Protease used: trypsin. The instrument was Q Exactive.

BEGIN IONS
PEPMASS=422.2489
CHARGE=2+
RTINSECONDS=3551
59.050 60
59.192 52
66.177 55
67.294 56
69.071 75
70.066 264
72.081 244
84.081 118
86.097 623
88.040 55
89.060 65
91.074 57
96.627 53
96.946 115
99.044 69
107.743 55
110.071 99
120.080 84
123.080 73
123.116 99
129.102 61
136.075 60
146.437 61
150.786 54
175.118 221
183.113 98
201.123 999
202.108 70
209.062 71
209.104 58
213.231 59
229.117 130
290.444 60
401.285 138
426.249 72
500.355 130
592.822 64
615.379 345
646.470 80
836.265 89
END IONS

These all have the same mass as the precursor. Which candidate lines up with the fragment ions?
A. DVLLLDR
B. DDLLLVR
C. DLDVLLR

Choice C, DLDVLLR.

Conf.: 99%
Labelled peaks: 201.12 (a2); 86.10 (imm(L/I)); 615.38 (y5); 72.08 (imm(V)); 175.12 (y1); 401.29 (y3); 229.12 (b2); 500.36 (y4); 88.04 (a1)